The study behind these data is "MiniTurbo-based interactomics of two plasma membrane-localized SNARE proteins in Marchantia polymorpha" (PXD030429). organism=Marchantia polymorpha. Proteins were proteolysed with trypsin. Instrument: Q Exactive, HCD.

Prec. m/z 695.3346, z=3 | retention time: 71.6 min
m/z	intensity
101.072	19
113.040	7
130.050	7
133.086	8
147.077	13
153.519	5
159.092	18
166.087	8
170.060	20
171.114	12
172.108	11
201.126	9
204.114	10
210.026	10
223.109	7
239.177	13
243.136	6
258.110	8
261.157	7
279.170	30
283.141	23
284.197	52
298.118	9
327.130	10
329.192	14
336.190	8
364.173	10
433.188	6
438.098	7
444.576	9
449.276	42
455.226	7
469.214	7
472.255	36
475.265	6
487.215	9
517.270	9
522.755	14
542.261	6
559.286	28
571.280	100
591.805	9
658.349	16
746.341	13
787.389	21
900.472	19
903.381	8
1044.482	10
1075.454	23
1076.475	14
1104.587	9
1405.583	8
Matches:
1. AGGETAAETNPGQIEVSPNNK: highly likely
Chemical formula: C85H138N26O35 | Calculated monoisotopic mass: 2082.9818 Da | Error: +0.1 ppm | Neutral mass: 2082.982 Da
Interpreted peaks:
  101.072 a2
  261.157 y2
  283.141 int(PGQ)
  455.226 y4-NH3
  472.255 y4
  487.215 b6
  542.261 y5-NH3
  559.286 y5
  591.805 y11++
  658.349 y6
  787.389 y7
  900.472 y8